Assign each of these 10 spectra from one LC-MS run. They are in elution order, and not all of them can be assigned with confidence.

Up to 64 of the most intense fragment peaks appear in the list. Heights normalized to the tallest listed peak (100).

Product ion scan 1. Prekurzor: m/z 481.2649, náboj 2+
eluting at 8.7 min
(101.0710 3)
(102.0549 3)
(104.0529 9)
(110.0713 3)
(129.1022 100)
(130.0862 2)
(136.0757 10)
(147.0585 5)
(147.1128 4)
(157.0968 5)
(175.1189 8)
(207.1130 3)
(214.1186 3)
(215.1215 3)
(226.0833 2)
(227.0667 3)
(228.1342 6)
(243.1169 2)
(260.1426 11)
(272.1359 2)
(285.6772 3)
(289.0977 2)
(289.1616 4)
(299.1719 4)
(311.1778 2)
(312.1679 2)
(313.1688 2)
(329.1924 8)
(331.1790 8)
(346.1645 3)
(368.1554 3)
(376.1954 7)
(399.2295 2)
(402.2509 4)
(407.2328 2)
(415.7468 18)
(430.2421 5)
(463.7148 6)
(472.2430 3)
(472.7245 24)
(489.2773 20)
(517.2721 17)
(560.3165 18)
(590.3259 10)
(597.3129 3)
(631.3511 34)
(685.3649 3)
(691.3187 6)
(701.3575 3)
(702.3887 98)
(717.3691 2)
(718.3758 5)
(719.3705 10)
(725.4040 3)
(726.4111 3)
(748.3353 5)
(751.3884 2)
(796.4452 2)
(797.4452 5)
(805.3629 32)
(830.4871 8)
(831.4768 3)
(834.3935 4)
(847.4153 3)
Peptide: MKAAALSNR
Certainty: 99%
Lower-ranked matches: none
Precursor mass error: -2.3 ppm
Taxon: Akkermansia muciniphila
Annotated peaks:
Imm-M: 104.0529
y1: 175.1189
int. AAA: 214.1186
b2-NH3: 243.1169
b2: 260.1426
y2-NH3: 272.1359
y2: 289.1616
b3-H2O: 313.1688
b3: 331.1790
y3: 376.1954
y8-NH3 2+: 407.2328
y8 2+: 415.7468
y4: 489.2773
y5: 560.3165
y6: 631.3511
y7-NH3: 685.3649
y7: 702.3887
y8: 830.4871

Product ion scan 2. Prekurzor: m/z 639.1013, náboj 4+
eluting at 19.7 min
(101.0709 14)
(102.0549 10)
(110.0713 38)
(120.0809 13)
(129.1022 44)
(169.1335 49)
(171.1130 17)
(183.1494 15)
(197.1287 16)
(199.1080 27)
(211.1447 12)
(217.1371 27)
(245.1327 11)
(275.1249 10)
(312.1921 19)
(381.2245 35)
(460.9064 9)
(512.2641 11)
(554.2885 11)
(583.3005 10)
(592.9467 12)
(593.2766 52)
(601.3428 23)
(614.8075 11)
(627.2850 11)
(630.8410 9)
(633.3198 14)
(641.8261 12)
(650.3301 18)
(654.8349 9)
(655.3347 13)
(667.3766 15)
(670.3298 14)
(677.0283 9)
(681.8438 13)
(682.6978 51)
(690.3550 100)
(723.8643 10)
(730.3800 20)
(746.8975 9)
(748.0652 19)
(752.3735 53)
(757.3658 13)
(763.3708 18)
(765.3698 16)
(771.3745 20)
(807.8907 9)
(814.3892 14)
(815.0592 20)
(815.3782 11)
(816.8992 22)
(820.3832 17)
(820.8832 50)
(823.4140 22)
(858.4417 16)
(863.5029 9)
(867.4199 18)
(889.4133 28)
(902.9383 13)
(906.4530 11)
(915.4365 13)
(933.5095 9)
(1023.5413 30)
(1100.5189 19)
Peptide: TPLPVPEAQKIPPAQQQESGGRKP
Certainty: 90%
Lower-ranked matches: none
Precursor mass error: +2.0 ppm
Taxon: Akkermansia muciniphila
Annotated peaks:
Imm-Q: 101.0709
Imm-E: 102.0549
a2: 171.1130
b2: 199.1080
b3: 312.1921
y6: 601.3428
y12-NH3 2+: 633.3198
y12 2+: 641.8261
int. PPAQQQ: 650.3301
int. PEAQKI: 667.3766
y13-NH3 2+: 681.8438
y19 3+: 682.6978
y13 2+: 690.3550
y7: 730.3800
y14 2+: 746.8975
y21 3+: 748.0652
y8: 858.4417
b9: 933.5095
y19 2+: 1023.5413
Likely interfering peptide: LMAGHELATEGFAKGQTGSSAMPHK/4 at m/z 639.82, with b2 245.1327, y3 381.2245, y4 512.2641, y5 583.3005, y6 670.3298, b7 752.3735, y7 757.3658, y8 814.3892, b8 823.4140, y9 915.4365, y11 1100.5189

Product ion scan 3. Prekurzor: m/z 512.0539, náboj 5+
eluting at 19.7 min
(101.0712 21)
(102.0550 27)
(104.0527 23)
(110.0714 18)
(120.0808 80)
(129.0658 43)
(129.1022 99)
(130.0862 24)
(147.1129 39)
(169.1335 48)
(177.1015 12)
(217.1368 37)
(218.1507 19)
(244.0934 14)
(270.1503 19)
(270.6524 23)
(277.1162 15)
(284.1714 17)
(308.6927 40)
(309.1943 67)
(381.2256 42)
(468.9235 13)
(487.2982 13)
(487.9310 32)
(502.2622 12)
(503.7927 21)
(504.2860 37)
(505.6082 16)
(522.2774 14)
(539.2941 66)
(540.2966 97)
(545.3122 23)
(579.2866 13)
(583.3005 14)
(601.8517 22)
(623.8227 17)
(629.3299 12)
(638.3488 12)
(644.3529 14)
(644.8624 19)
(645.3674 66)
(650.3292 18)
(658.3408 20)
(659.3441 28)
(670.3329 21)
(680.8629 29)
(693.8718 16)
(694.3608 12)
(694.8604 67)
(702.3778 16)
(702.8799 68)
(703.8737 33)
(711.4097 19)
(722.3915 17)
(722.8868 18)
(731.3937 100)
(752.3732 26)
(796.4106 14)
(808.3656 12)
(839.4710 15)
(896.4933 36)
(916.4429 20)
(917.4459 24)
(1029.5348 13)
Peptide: LMAGHELATEGFAKGQTGSSAMPHK
Certainty: 90%
Lower-ranked matches: none
Precursor mass error: +2.7 ppm
Taxon: Akkermansia muciniphila
Annotated peaks:
Imm-Q: 101.0712
Imm-E: 102.0550
Imm-M: 104.0527
Imm-H: 110.0714
Imm-F: 120.0808
y1-H2O: 129.1022
y1-NH3: 130.0862
y1: 147.1129
a2: 217.1368
y2: 284.1714
y3: 381.2256
y5: 583.3005
y13 2+: 650.3292
y6: 670.3329
b7: 752.3732

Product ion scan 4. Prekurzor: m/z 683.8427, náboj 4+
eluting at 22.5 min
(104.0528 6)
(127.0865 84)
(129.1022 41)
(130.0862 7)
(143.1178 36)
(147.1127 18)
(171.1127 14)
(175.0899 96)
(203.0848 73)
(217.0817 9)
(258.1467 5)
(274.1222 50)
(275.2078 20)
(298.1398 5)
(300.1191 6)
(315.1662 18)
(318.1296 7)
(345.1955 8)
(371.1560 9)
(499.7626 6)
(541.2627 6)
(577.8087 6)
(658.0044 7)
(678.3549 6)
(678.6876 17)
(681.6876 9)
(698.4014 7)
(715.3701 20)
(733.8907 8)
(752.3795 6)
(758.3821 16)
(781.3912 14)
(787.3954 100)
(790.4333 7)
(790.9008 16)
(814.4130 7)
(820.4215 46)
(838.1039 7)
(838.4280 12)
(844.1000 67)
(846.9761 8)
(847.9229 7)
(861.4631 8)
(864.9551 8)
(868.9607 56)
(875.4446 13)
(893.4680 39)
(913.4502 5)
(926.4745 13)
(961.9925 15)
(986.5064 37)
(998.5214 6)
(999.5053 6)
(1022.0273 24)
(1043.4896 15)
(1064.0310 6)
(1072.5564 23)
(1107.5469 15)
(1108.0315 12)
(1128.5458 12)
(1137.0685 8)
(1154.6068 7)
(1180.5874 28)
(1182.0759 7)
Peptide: AMAVSETAWGSHKNRPSLEEFEKK
Certainty: 90%
Lower-ranked matches: none
Precursor mass error: +1.1 ppm
Taxon: Akkermansia muciniphila
Annotated peaks:
Imm-M: 104.0528
y1-H2O: 129.1022
y1-NH3: 130.0862
int. AV-CO: 143.1178
y1: 147.1127
int. AV: 171.1127
a2: 175.0899
b2: 203.0848
int. SE: 217.0817
int. EK: 258.1467
b3: 274.1222
y2: 275.2078
int. SET-H2O: 300.1191
int. SET: 318.1296
y16 3+: 658.0044
y17 3+: 681.6876
y18 3+: 715.3701
y19 3+: 758.3821
y20 3+: 787.3954
y21 3+: 820.4215
y22 3+: 844.1000
y14 2+: 864.9551
y15 2+: 893.4680
y16 2+: 986.5064
y17 2+: 1022.0273
y18-NH3 2+: 1064.0310
y18 2+: 1072.5564
y19-NH3 2+: 1128.5458
y19 2+: 1137.0685
y20 2+: 1180.5874
Likely interfering peptide: KADPEDIKGVHFKYTFR/3 at m/z 684.36, with b3 315.1662, b5 541.2627, y6 861.4631, y7 998.5214, y9 1154.6068

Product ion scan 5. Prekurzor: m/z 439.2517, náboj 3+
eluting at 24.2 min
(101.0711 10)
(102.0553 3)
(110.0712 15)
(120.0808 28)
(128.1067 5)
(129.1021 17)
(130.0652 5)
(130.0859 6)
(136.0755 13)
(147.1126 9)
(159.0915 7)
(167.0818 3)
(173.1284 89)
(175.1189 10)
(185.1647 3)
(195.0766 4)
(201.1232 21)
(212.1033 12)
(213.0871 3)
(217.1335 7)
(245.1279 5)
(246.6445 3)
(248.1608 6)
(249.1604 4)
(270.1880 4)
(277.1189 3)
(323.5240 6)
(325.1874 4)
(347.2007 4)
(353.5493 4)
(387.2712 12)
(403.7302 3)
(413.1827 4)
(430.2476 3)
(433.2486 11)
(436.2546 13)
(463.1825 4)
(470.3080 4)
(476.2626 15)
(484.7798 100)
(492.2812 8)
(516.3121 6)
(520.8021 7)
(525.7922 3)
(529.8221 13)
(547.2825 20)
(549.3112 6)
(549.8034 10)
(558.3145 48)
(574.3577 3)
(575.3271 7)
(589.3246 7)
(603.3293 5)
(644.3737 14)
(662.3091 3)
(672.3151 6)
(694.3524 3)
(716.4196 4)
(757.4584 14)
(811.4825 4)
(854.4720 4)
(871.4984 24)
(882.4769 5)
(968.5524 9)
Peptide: QEPIRSLPFTK
Certainty: 90%
Lower-ranked matches: none
Precursor mass error: +2.8 ppm
Taxon: Akkermansia muciniphila
Annotated peaks:
a1: 101.0711
Imm-E: 102.0553
Imm-F: 120.0808
y1-H2O: 129.1021
y1-NH3: 130.0859
y1: 147.1126
y4 2+: 246.6445
y2: 248.1608
y9 3+: 353.5493
b7-H2O 2+: 403.7302
prec-H2O 3+: 433.2486
y4: 492.2812
b9-H2O 2+: 525.7922
y9 2+: 529.8221
b6-NH3: 694.3524

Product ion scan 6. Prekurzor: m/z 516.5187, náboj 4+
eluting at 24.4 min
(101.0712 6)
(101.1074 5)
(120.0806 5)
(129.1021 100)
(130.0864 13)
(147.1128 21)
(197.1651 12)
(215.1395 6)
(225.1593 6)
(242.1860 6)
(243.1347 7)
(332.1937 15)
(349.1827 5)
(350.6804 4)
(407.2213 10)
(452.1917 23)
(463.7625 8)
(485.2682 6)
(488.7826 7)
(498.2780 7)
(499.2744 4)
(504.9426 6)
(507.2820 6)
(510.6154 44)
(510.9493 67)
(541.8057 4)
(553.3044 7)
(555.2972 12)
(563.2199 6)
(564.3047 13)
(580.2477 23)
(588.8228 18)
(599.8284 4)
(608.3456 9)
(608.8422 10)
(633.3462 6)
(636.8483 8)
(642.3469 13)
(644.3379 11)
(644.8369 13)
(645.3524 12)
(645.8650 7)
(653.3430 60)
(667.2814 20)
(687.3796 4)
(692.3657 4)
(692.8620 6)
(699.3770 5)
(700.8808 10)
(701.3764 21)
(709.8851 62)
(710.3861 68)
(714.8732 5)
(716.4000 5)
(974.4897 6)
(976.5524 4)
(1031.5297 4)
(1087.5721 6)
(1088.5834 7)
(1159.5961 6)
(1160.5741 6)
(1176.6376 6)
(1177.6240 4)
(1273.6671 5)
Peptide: GVPLTHHNLLSNISQCSSR
Certainty: 90%
Lower-ranked matches: none
Precursor mass error: +3.8 ppm
Taxon: Akkermansia muciniphila
Annotated peaks:
Imm-Q: 101.0712
a2: 129.1021
y3: 349.1827
y4: 452.1917
b9 2+: 485.2682
b10 2+: 541.8057
y5-NH3: 563.2199
y5: 580.2477
b12-H2O 2+: 633.3462
b12 2+: 642.3469
y6: 667.2814
Likely interfering peptide: KLEAEFIRLDGQK/3 at m/z 516.29, with y1 147.1128, b2 242.1860, y3 332.1937, y6 716.4000, y8 976.5524, y10 1176.6376

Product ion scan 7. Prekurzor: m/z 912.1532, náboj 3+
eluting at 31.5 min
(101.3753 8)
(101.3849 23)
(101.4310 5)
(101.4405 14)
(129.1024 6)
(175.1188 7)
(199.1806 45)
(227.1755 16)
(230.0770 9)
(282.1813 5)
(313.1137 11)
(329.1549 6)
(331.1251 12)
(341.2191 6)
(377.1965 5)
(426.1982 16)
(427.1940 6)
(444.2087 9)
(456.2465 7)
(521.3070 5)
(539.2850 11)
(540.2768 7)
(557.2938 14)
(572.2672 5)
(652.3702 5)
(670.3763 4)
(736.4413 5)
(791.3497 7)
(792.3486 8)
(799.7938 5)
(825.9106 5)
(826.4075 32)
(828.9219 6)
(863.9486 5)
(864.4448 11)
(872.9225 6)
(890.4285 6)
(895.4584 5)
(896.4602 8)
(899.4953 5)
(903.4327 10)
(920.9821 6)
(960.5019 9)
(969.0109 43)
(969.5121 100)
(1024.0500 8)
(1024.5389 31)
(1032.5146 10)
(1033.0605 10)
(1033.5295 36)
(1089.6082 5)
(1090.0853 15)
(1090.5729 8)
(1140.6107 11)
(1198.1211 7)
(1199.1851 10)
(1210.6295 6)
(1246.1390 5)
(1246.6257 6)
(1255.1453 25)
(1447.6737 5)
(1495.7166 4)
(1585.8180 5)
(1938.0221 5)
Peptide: LINDTIQPLAASSSLSSHYSKNFLK
Certainty: 90%
Lower-ranked matches: none
Precursor mass error: +1.5 ppm
Taxon: Akkermansia muciniphila
Annotated peaks:
y1-H2O: 129.1024
a2: 199.1806
b2: 227.1755
int. PLA: 282.1813
int. NDT-H2O: 313.1137
int. NDT: 331.1251
b3: 341.2191
int. INDT: 444.2087
b4: 456.2465
y4: 521.3070
b5-H2O: 539.2850
b5-NH3: 540.2768
b5: 557.2938
b6-H2O: 652.3702
b6: 670.3763
y6: 736.4413
y16 2+: 863.9486
y7: 899.4953
y18-NH3 2+: 960.5019
y18 2+: 969.0109
y18 2+ isotope: 969.5121
y19-H2O 2+: 1024.0500
y19-NH3 2+: 1024.5389
y10: 1210.6295
y23-NH3 2+: 1246.1390
Likely interfering peptide: GDRWFEPTAGSLEAMR/2 at m/z 911.93, with y1 175.1188, b3 329.1549, y3 377.1965, b6 791.3497, y10 1032.5146

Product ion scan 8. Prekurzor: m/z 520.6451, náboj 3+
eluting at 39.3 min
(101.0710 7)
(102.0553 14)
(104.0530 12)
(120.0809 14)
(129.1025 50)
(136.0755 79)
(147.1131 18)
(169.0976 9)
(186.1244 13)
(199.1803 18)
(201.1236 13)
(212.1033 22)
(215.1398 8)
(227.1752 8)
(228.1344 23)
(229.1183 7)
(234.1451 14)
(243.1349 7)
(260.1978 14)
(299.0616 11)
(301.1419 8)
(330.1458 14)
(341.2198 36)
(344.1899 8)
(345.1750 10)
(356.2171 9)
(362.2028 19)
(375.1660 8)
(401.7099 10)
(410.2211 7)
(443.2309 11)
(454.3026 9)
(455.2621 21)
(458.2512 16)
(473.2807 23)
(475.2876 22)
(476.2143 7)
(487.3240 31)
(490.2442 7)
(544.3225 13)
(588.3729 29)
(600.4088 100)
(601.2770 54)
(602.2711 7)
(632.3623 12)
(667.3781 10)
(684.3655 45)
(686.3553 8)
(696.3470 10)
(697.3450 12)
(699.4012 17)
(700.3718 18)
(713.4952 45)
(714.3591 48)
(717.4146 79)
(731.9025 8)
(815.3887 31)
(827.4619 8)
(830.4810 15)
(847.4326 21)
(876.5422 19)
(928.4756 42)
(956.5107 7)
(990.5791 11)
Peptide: GKSVTPNYLLNLLK
Certainty: 99%
Lower-ranked matches: none
Precursor mass error: +3.3 ppm
Taxon: Akkermansia muciniphila
Annotated peaks:
y1-H2O: 129.1025
Imm-Y: 136.0755
y1: 147.1131
b2-NH3: 169.0976
b2: 186.1244
b5-H2O 2+: 228.1344
y2: 260.1978
int. LLN: 341.2198
int. PNY: 375.1660
int. LLNL: 454.3026
b5-H2O: 455.2621
b5: 473.2807
int. TPNY: 476.2143
y4: 487.3240
y9 2+: 544.3225
y5: 600.4088
b7: 684.3655
y6: 713.4952
b8: 847.4326

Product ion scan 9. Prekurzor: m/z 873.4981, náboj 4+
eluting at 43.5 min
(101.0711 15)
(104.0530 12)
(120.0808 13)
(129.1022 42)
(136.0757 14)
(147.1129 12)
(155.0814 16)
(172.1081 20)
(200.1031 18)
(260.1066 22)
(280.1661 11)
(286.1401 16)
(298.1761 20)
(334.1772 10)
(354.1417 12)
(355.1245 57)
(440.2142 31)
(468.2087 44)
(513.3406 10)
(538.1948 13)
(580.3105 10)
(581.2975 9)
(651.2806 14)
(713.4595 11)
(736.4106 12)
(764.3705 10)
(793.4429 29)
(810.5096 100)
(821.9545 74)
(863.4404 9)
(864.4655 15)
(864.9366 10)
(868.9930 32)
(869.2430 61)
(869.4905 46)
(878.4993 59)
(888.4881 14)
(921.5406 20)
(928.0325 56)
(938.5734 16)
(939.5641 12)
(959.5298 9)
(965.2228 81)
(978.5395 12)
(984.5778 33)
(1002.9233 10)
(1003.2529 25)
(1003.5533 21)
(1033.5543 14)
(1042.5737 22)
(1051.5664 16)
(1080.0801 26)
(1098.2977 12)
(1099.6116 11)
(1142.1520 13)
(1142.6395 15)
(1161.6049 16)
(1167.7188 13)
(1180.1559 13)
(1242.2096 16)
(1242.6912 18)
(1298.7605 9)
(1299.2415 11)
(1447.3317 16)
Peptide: QAGDLLPTVITVYKDKSFSFITKQPPGSVLLK
Certainty: 90%
Lower-ranked matches: none
Precursor mass error: +4.2 ppm
Taxon: Akkermansia muciniphila
Annotated peaks:
a1: 101.0711
Imm-F: 120.0808
y1-H2O: 129.1022
Imm-Y: 136.0757
y1: 147.1129
int. PG: 155.0814
a2: 172.1081
b2: 200.1031
int. PTV-H2O: 280.1661
int. GDL: 286.1401
int. PTV: 298.1761
b4-H2O: 354.1417
b4-NH3: 355.1245
b5-NH3: 468.2087
b6-H2O: 580.3105
b6-NH3: 581.2975
y7: 713.4595
y8: 810.5096
prec-H2O 4+: 868.9930
prec-NH3 4+: 869.2430
prec-NH3 4+ isotope: 869.4905
y9-NH3: 921.5406
y9: 938.5734
y26 3+: 965.2228
y27 3+: 1002.9233
y27 3+ isotope: 1003.2529
y20 2+: 1142.1520
y11: 1167.7188
y22 2+: 1242.2096
y23 2+: 1298.7605
y26 2+: 1447.3317

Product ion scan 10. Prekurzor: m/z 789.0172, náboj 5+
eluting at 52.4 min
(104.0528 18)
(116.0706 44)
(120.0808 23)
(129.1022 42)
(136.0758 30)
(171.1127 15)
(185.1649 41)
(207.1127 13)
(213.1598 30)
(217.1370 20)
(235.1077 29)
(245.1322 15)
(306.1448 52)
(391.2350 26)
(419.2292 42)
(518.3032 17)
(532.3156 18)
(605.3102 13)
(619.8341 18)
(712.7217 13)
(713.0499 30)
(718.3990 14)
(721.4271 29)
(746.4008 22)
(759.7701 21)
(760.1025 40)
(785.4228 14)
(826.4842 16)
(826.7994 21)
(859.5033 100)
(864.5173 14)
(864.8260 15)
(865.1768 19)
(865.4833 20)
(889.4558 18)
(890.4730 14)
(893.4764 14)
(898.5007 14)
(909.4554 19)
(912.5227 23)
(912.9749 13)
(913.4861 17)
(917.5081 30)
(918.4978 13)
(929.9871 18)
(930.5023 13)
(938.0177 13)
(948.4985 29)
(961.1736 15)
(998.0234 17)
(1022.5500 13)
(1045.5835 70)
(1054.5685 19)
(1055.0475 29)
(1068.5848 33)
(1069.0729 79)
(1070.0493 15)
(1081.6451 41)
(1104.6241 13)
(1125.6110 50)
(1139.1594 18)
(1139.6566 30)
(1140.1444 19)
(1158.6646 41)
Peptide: MLLEAQHEQALPEMLVIVAGLGIMDPRERPADAAQK
Certainty: 60%
Lower-ranked matches: none
Annotated peaks:
Imm-M: 104.0528
y1-H2O: 129.1022
a2: 217.1370
b2: 245.1322
y11 2+: 619.8341
y17 2+: 912.9749
y18 2+: 948.4985
y19 2+: 998.0234
y20 2+: 1054.5685

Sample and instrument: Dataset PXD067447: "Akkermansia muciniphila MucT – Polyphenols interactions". The material is from Akkermansia muciniphila ATCC BAA-835. Sample conditions: strain: MucT (ATCC BAA-835); material: cells; medium: basal medium; treatment: vehicle control; time: 12 h. Digestion of the proteins employed trypsin. These are HCD spectra acquired on Orbitrap Exploris 480.